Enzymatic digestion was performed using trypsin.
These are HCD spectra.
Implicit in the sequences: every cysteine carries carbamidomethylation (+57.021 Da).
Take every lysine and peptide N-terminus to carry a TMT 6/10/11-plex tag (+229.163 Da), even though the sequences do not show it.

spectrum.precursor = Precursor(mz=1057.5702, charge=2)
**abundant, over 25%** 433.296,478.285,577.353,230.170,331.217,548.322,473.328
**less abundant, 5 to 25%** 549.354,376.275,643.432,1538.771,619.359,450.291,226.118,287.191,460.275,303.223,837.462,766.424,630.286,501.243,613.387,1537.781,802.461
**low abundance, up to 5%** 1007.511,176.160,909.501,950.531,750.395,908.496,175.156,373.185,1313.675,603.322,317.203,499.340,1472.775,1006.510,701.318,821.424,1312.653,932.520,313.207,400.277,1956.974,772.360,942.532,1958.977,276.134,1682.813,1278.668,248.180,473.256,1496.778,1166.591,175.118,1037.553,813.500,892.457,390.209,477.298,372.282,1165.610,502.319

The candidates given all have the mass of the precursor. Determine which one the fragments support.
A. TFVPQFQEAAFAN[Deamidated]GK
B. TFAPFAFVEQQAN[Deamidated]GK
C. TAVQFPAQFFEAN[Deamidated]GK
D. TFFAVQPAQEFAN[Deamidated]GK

TFVPQFQEAAFAN[Deamidated]GK, candidate A. b and y ion matches: 16 for A, 7 for B, 6 for C and 8 for D.

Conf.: confident, 99%
Annotation: 433.296 = y2; 478.285 = b2; 577.353 = b3; 230.170 = intact tag; 331.217 = b1; 548.322 = y3; 549.354 = a3; 376.275 = y1; 619.359 = y4; 450.291 = a2; 226.118 = internal PQ; 460.275 = b2-H2O; 303.223 = a1; 837.462 = y6; 766.424 = y5; 630.286 = internal PQFQE; 501.243 = internal PQFQ; 1537.781 = y12; 802.461 = b5; 909.501 = y7+i; 908.496 = y7; 373.185 = internal PQF; 701.318 = internal PQFQEA; 1312.653 = y10; 276.134 = internal QF; 1037.553 = y8; 892.457 = y14^2; 1165.610 = y9